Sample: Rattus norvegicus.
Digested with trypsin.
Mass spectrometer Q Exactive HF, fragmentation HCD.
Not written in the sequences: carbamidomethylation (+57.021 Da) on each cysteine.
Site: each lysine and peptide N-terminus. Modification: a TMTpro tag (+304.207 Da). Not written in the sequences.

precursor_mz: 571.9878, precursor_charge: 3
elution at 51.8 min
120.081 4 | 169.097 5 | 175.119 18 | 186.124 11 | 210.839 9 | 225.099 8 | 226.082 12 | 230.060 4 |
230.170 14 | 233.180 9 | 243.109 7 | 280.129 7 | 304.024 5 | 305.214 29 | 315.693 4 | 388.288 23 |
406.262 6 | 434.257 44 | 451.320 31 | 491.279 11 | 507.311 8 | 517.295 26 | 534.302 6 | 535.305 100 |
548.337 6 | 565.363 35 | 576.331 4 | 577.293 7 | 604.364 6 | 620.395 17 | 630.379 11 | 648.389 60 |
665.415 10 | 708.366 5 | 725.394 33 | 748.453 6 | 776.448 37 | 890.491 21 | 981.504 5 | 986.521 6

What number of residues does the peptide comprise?
Residue count: 9.

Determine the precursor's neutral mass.
Applying (m/z − 1.00728) × 3 yields 1712.942 Da.

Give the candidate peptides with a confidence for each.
{"ETLQNVCNK": "99%"}

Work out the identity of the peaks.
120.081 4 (unknown) | 169.097 5 (unknown) | 175.119 18 (unknown) | 186.124 11 (unknown) | 210.839 9 (unknown) | 225.099 8 (unknown) | 226.082 12 (unknown) | 230.060 4 (unknown) |
230.170 14 (unknown) | 233.180 9 (unknown) | 243.109 7 (int(QN)) | 280.129 7 (unknown) | 304.024 5 (unknown) | 305.214 29 (tag ion) | 315.693 4 (unknown) | 388.288 23 (unknown) |
406.262 6 (a1) | 434.257 44 (b1) | 451.320 31 (y1) | 491.279 11 (unknown) | 507.311 8 (a2) | 517.295 26 (b2-H2O) | 534.302 6 (unknown) | 535.305 100 (b2) |
548.337 6 (y2-NH3) | 565.363 35 (y2) | 576.331 4 (unknown) | 577.293 7 (unknown) | 604.364 6 (unknown) | 620.395 17 (a3) | 630.379 11 (b3-H2O) | 648.389 60 (b3) |
665.415 10 (unknown) | 708.366 5 (y3-NH3) | 725.394 33 (y3) | 748.453 6 (a4) | 776.448 37 (b4) | 890.491 21 (b5) | 981.504 5 (unknown) | 986.521 6 (unknown)

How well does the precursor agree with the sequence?
With a calculated m/z of 571.9865, the error comes to +2.3 ppm.